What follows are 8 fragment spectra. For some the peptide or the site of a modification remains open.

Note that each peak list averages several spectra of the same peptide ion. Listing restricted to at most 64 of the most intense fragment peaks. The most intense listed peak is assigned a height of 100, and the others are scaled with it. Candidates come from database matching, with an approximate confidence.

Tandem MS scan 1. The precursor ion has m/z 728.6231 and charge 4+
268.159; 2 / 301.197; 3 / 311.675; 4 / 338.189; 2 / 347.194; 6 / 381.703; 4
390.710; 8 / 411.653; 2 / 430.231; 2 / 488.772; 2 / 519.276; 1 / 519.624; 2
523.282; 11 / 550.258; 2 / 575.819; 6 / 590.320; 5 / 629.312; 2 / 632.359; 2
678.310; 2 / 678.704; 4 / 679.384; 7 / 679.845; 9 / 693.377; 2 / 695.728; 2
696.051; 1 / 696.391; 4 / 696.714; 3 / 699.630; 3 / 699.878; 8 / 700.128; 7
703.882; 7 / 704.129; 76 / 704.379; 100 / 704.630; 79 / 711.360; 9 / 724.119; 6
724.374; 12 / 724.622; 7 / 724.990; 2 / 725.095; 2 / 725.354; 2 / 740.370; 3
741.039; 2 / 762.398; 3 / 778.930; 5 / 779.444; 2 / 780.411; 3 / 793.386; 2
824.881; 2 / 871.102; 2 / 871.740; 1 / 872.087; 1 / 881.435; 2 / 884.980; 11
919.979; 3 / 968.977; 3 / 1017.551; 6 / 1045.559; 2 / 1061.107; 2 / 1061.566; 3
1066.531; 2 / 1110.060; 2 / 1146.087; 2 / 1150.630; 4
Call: [+144.1021]-GVPHSASPVS[+79.9663]PDGVHIPLK[+144.1021]EYSGGR [very likely]
Ion assignments: [(704.379, "precursor-H3PO4^4+ isotope"), (704.630, "precursor-H3PO4^4+ 2nd isotope"), (704.129, "precursor-H3PO4^4+"), (724.374, "precursor-NH3^4+"), (884.980, "y15^2+"), (523.282, "b10-H3PO4^2+"), (711.360, "y18^3+"), (390.710, "b7^2+"), (724.622, "precursor-NH3^4+ isotope"), (724.119, "precursor-H2O^4+"), (575.819, "y9^2+"), (1017.551, "y18-H3PO4^2+"), (347.194, "b6^2+"), (778.930, "y13^2+"), (590.320, "y15^3+"), (381.703, "b7-H2O^2+"), (311.675, "b5^2+"), (1150.630, "y9"), (762.398, "b7-H2O"), (780.411, "b7"), (301.197, "b2"), (740.370, "y19^3+"), (338.189, "b6-H2O^2+"), (1045.559, "b10-H3PO4"), (1066.531, "y18^2+"), (693.377, "b6"), (629.312, "b12-H3PO4^2+"), (871.102, "y23^3+"), (779.444, "y13^2+ isotope"), (488.772, "b9^2+"), (519.624, "y13^3+"), (1110.060, "y19^2+"), (268.159, "b4^2+"), (430.231, "b8-H2O^2+"), (550.258, "b15^3+"), (678.310, "b12^2+"), (881.435, "b16^2+"), (632.359, "y10^2+"), (824.881, "b15^2+")]

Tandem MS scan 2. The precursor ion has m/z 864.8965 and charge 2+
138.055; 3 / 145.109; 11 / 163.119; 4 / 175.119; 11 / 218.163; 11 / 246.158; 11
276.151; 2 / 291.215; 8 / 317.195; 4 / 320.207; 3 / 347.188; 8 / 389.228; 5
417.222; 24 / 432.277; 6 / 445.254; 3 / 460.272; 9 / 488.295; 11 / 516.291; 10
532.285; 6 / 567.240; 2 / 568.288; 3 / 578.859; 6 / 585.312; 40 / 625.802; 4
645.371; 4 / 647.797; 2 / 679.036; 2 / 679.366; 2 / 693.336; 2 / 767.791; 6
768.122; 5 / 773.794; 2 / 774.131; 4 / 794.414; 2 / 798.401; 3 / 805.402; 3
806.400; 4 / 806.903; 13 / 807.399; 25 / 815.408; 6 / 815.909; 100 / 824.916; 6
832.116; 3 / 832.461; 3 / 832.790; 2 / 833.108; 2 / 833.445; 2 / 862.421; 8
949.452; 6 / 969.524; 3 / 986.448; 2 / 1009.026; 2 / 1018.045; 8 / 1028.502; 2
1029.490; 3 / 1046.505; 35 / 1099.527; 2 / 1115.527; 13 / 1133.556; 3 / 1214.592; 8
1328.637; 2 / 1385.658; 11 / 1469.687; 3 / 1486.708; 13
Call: [+144.1021]-TGNVS[+79.9663]PSGC[+57.0215]LSQAAR [near certain]
Ion assignments: [(815.909, "precursor-H3PO4^2+"), (585.312, "b5-H3PO4"), (1046.505, "y10"), (417.222, "b3"), (1115.527, "y11-H3PO4"), (175.119, "y1"), (246.158, "b1"), (145.109, "tag ion"), (218.163, "a1"), (488.295, "a4"), (1385.658, "b13-H3PO4"), (516.291, "b4"), (1214.592, "y12-H3PO4"), (862.421, "y8"), (532.285, "y5"), (949.452, "y9"), (389.228, "a3"), (645.371, "y6"), (317.195, "y3"), (445.254, "y4"), (805.402, "y7"), (1029.490, "y10-NH3"), (1028.502, "y10-H2O"), (1328.637, "y13-H3PO4"), (1099.527, "b10-H3PO4"), (693.336, "y14-H3PO4^2+"), (986.448, "b9-H3PO4")]

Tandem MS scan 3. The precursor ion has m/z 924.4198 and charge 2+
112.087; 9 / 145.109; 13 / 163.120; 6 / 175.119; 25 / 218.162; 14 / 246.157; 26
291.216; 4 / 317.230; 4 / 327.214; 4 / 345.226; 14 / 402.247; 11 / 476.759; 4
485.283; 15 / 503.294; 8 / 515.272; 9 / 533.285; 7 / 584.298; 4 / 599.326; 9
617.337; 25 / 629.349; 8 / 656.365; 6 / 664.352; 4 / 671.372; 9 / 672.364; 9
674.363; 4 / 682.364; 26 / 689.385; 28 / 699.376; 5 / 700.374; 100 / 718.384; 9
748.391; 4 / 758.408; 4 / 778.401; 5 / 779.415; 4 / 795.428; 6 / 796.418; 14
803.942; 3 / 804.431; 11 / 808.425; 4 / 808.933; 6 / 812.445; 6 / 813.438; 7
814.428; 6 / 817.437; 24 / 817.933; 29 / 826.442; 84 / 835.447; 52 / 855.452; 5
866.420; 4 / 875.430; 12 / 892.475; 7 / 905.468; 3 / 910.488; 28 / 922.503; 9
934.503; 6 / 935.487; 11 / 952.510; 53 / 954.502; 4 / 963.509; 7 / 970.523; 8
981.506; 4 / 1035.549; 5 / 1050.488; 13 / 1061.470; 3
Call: [+144.1021]-TVGTNT[+79.9663]PPS[+79.9663]PGFGRR [near certain]
Ion assignments: [(700.374, "b6-H3PO4"), (952.510, "y9-H3PO4"), (689.385, "y6"), (246.157, "b1"), (617.337, "b5"), (175.119, "y1"), (485.283, "b4-H2O"), (345.226, "b2"), (218.162, "a1"), (145.109, "tag ion"), (1050.488, "y9"), (875.430, "precursor-H3PO4^2+"), (402.247, "b3"), (672.364, "y6-NH3"), (599.326, "b5-H2O"), (112.087, "immonium R-NH3"), (515.272, "internal PGFGR"), (503.294, "b4"), (855.452, "y8-H3PO4"), (758.408, "y7-H3PO4"), (476.759, "y9-H3PO4^2+"), (327.214, "b2-H2O"), (317.230, "a2"), (1061.470, "b9-H3PO4")]

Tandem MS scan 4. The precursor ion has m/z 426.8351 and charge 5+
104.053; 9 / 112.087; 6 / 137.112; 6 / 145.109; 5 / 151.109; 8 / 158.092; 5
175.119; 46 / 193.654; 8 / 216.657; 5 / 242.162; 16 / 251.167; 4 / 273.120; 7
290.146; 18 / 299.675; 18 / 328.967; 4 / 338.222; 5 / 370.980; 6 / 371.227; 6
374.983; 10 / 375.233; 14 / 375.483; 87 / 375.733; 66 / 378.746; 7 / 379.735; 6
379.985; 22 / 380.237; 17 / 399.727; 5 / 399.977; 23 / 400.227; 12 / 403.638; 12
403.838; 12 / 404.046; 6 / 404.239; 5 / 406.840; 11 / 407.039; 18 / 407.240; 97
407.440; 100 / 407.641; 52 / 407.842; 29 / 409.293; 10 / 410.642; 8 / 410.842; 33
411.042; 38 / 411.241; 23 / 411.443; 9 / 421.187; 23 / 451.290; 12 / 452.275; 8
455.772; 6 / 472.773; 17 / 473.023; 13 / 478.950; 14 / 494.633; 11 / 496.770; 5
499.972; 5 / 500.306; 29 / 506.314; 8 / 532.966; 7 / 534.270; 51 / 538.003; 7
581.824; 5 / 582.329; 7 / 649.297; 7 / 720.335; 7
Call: [+144.1021]-RLS[+79.9663]DK[+144.1021]GLK[+144.1021]ADLMDR [near certain]
Ion assignments: [(407.440, "precursor-H3PO4^5+ isotope"), (407.240, "precursor-H3PO4^5+"), (407.641, "precursor-H3PO4^5+ 2nd isotope"), (534.270, "y4"), (175.119, "y1"), (407.842, "precursor-H3PO4^5+ 3rd isotope"), (421.187, "y3"), (299.675, "b4-H3PO4^2+"), (290.146, "y2"), (242.162, "b3-H3PO4^2+"), (478.950, "y10^3+"), (104.053, "immonium M"), (151.109, "b1^2+"), (649.297, "y5"), (582.329, "y9^2+ isotope"), (273.120, "y2-NH3"), (720.335, "y6"), (532.966, "b10^3+"), (112.087, "immonium R-NH3"), (158.092, "y1-NH3"), (581.824, "y9^2+"), (496.770, "y7^2+"), (145.109, "tag ion")]

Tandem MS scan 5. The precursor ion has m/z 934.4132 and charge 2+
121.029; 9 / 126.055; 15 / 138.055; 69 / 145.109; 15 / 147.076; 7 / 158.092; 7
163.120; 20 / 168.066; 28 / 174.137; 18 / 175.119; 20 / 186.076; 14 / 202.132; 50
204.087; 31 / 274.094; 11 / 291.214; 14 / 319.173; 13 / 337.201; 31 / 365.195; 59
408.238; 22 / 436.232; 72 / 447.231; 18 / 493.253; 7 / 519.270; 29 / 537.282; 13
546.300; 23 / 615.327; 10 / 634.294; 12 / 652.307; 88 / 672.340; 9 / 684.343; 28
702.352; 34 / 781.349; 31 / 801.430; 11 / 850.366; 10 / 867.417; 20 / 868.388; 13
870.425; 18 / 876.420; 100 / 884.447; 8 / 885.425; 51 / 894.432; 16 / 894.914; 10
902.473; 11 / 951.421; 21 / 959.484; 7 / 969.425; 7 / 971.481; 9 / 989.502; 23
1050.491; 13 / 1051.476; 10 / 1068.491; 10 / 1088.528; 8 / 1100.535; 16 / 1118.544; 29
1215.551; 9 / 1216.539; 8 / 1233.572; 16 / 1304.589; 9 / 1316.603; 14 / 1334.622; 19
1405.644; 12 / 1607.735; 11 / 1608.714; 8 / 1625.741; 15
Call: [+144.1021]-GYATDESTVSS[+79.9663]VQGSR [very likely]
Ion assignments: [(652.307, "b5"), (436.232, "b3"), (365.195, "b2"), (885.425, "precursor-H3PO4^2+"), (202.132, "b1"), (702.352, "y7-H3PO4"), (337.201, "a2"), (781.349, "b6"), (1118.544, "y11-H3PO4"), (519.270, "b4-H2O"), (546.300, "y5"), (989.502, "y10-H3PO4"), (408.238, "a3"), (951.421, "b8-H2O"), (175.119, "y1"), (1334.622, "y13-H3PO4"), (174.137, "a1"), (447.231, "y4"), (1233.572, "y12-H3PO4"), (145.109, "tag ion"), (319.173, "y3"), (868.388, "b7"), (537.282, "b4"), (1050.491, "b9-H2O"), (634.294, "b5-H2O"), (902.473, "y9-H3PO4"), (801.430, "y8-H3PO4"), (850.366, "b7-H2O"), (615.327, "y6-H3PO4"), (1068.491, "b9"), (969.425, "b8"), (158.092, "y1-NH3")]

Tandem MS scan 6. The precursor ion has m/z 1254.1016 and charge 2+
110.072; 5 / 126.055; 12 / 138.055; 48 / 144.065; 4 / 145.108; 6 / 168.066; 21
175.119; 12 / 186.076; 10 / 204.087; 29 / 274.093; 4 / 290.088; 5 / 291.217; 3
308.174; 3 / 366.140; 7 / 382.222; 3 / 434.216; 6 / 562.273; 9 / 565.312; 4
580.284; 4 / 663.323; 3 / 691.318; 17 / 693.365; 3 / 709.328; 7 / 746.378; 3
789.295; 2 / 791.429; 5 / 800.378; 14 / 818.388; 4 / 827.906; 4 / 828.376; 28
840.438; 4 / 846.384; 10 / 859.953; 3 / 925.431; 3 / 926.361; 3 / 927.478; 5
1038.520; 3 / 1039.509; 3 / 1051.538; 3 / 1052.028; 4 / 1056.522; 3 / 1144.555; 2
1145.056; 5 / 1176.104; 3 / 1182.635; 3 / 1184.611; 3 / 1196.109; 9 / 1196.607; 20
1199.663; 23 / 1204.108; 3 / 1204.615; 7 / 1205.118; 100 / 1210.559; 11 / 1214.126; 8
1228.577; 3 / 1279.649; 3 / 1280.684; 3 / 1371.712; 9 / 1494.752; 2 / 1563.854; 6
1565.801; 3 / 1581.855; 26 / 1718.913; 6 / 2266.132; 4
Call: [+144.1021]-YGS[+79.9663]QEHPIGDK[+144.1021]SFQNYIR [near certain]
Ion assignments: [(1205.118, "precursor-H3PO4^2+"), (828.376, "b6-H3PO4"), (1581.855, "y12"), (1199.663, "y8"), (691.318, "b5-H3PO4"), (175.119, "y1"), (1210.559, "b10-H3PO4"), (1371.712, "y10"), (562.273, "b4-H3PO4"), (434.216, "b3-H3PO4"), (145.108, "tag ion"), (1718.913, "y13"), (1563.854, "y12-H2O"), (110.072, "immonium H"), (791.429, "y12^2+"), (927.478, "y7"), (565.312, "y4"), (1052.028, "y17-H3PO4^2+ isotope"), (840.438, "y6"), (859.953, "y13^2+"), (1038.520, "b8-H3PO4"), (693.365, "y5"), (926.361, "b6"), (1051.538, "y17-H3PO4^2+"), (1039.509, "b8-H3PO4 isotope"), (1182.635, "y8-NH3"), (308.174, "b1"), (925.431, "b7-H3PO4"), (789.295, "b5")]

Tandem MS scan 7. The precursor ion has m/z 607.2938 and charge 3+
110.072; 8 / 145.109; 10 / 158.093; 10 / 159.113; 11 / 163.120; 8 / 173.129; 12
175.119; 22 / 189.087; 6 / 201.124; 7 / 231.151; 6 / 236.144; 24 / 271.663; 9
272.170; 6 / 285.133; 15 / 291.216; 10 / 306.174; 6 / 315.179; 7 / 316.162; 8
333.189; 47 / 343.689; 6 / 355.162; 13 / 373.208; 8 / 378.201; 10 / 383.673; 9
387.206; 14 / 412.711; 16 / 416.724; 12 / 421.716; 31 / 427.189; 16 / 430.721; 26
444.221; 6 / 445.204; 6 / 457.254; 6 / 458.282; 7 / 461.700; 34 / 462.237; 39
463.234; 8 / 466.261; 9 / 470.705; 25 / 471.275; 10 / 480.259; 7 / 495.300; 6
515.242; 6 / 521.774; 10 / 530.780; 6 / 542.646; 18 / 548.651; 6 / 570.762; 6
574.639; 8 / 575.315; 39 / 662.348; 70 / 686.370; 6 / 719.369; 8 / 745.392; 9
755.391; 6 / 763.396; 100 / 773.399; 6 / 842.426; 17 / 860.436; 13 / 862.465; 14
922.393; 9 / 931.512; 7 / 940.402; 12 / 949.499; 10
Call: [+144.1021]-S[+79.9663]RTASGSSVTSLEGTR [toss-up]; or [+144.1021]-SRT[+79.9663]ASGSSVTSLEGTR [toss-up]
These differ only in where the modification sits.
Ion assignments, taking the likeliest candidate: [(763.396, "y7"), (662.348, "y6"), (333.189, "y3"), (462.237, "y4"), (575.315, "y5"), (430.721, "b8-H3PO4^2+"), (470.705, "b8-H2O^2+"), (236.144, "b3-H3PO4^2+"), (175.119, "y1"), (427.189, "b7-H2O^2+"), (285.133, "b3^2+"), (862.465, "y8"), (387.206, "b7-H3PO4^2+"), (355.162, "b5-H2O^2+"), (860.436, "b8-H3PO4"), (940.402, "b8-H2O"), (173.129, "internal VT-CO"), (949.499, "y9"), (145.109, "tag ion"), (158.093, "y1-NH3"), (271.663, "b4-H3PO4^2+"), (745.392, "y7-H2O"), (383.673, "b6-H2O^2+"), (316.162, "y3-NH3"), (463.234, "y4 isotope"), (574.639, "precursor-H3PO4^3+"), (315.179, "y3-H2O"), (201.124, "internal VT"), (480.259, "b9-H3PO4^2+"), (189.087, "internal TS"), (773.399, "b7-H3PO4"), (570.762, "b10-H2O^2+"), (343.689, "b6-H3PO4^2+"), (445.204, "y4-NH3"), (444.221, "y4-H2O"), (686.370, "b6-H3PO4"), (530.780, "b10-H3PO4^2+")]

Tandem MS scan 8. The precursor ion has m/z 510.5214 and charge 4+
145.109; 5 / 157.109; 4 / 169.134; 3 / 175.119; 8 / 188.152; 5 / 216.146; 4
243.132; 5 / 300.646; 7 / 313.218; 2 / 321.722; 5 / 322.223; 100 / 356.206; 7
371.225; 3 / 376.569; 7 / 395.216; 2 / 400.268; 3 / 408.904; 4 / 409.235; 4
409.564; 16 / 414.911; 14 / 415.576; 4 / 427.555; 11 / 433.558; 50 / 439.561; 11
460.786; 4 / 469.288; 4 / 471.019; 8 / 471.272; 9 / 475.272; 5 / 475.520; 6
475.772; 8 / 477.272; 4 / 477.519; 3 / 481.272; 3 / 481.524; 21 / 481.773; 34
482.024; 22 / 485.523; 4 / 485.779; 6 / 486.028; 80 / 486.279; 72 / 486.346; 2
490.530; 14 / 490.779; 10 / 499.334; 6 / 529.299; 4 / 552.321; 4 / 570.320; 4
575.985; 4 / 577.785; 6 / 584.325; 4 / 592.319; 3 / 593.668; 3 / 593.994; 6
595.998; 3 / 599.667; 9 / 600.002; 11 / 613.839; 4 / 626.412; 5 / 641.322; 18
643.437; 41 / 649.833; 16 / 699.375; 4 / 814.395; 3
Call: [+144.1021]-AAS[+79.9663]LTEDRGRDPVK[+144.1021]R [very likely]; or [+144.1021]-AASLT[+79.9663]EDRGRDPVK[+144.1021]R [long shot]
These differ only in where the modification sits.
Ion assignments, taking the likeliest candidate: [(322.223, "y4^2+"), (486.028, "precursor-H3PO4^4+"), (486.279, "precursor-H3PO4^4+ isotope"), (643.437, "y4"), (649.833, "b11-H3PO4^2+"), (414.911, "y9^3+"), (175.119, "y1"), (376.569, "y8^3+"), (356.206, "b3-H3PO4"), (145.109, "tag ion"), (626.412, "y4-NH3"), (188.152, "a1"), (529.299, "y12^3+"), (216.146, "b1"), (699.375, "b6-H3PO4"), (157.109, "y1-H2O"), (469.288, "b4-H3PO4"), (371.225, "y5-NH3^2+"), (592.319, "b10-H3PO4^2+")]

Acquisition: This one is from Mus musculus. Note that fragmentation was by HCD.